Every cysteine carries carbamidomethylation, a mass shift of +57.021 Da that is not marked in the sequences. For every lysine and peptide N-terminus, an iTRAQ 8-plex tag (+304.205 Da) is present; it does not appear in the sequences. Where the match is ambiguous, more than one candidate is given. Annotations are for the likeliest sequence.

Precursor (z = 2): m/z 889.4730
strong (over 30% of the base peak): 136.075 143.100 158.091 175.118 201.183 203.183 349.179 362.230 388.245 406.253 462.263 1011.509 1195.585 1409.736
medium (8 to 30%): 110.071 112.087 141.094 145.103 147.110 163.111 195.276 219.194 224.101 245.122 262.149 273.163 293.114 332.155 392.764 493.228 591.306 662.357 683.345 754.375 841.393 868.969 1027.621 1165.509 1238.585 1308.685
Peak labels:
112.09  immonium R-NH3
136.08  immonium Y
158.09  y1-NH3
175.12  y1
245.12  y2-NH3
262.15  y2
332.16  y3-NH3
349.18  y3
406.25  b1
462.26  y4
493.23  internal LSYE
591.31  y5
754.38  y6
841.39  y7
1195.59  y11-CH4SO
Top candidate: TLGTM[+15.9949]LSYEISSR
Probability: 99%
PTMs: oxidation on M5; Calculated mass: 1776.9235 Da; Error: +4.5 ppm; Explained intensity: 40%; Source protein: glutamate synthase (ferredoxin) (GltX, B7GAZ5); Location: 1352-1364; Neutral mass: 1776.931 Da

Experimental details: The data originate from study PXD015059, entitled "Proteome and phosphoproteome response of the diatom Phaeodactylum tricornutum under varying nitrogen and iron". Taxon: Phaeodactylum tricornutum. The peptides come from proteins digested with trypsin. Acquisition was done on LTQ Orbitrap Velos.